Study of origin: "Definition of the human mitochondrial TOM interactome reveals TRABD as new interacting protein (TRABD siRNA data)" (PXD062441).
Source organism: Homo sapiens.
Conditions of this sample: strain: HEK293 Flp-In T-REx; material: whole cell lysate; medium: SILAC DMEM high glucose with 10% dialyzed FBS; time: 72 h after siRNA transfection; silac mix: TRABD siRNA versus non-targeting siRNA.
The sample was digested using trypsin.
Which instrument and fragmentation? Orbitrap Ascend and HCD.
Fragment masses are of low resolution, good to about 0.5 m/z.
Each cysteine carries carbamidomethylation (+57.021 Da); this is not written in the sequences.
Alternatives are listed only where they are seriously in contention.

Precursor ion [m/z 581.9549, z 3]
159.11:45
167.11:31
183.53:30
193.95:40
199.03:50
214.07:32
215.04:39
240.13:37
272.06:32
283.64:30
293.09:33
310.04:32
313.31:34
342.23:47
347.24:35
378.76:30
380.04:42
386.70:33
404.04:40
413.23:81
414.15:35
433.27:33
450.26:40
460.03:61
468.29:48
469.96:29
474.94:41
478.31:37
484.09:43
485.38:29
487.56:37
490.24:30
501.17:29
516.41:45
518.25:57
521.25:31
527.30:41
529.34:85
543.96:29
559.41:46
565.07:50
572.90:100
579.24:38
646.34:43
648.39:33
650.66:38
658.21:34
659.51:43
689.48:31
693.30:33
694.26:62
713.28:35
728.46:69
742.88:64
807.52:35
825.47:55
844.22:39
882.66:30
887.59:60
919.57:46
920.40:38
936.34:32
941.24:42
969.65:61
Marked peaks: 313.31 [y3+]; 728.46 [y7+]; 825.47 [y8+]; 882.66 [y9+]; 543.96 [y17+++]; 919.57 [b10+]; 572.90 [b13++]; 159.11 [Imm-W]
Leading candidate: DAPVHGSPTGPGAWTASK(+8) (likely)
Neutral mass: 1742.843 Da